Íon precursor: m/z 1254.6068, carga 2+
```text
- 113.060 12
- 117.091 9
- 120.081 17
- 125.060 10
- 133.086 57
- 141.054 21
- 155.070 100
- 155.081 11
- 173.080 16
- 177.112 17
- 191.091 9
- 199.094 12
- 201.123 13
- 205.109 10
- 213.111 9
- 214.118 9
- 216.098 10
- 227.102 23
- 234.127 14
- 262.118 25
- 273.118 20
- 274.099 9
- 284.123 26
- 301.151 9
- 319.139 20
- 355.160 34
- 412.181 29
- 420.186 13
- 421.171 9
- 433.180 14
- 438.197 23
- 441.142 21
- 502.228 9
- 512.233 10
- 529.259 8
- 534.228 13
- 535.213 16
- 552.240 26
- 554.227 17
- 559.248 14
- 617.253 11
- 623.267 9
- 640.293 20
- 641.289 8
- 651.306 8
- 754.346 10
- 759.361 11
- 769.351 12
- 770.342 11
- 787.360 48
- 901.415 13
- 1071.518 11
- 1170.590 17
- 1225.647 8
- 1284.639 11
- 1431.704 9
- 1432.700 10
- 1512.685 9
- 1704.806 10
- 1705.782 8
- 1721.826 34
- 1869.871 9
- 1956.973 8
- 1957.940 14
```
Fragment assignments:
ion	m/z
y4	438.197
y5 +N	552.240
y6 +V	651.306
y15	1721.826
b5	512.233
b6 +Q	640.293
b7 +F	787.360
y2-H2O	216.098
y3-H2O	273.118
y3-NH3	274.099
y4-H2O	420.186
y4-NH3	421.171
y5-H2O	534.228
y5-NH3	535.213
y15-NH3	1704.806
b6-NH3	623.267
b7-H2O	769.351
b7-NH3	770.342
a2	201.123
a7	759.361
int. GPE	284.123
int. NFG	319.139
int. PEQ	355.160
int. GPEQ	412.181
int. NFGN	433.180
int. PEQF	502.228
int. PINEHY	754.346
immonium F	120.081
Suggested sequence: DIGPEQFPINEHYFGLVNFGNT
Conf.: good, 90%
Alternative assignments: none in contention
Molecular formula: C116H162N28O35
Precursor mass error: +9.3 ppm
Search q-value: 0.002
Protein's organism: Homo sapiens
Neutral mass: 2507.199 Da
Residues whose order the peaks leave open: D1-E5, P8-L16, F19-T22

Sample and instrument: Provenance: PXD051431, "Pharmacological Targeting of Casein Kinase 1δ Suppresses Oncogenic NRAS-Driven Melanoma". The sample under study is from Homo sapiens. Experimental condition: material: cells; treatment: bait: FLAG-S-USP46; extract: tandem affinity purification (anti-FLAG then S-protein). Protease: trypsin. Mass spectrometer Q Exactive, fragmentation HCD.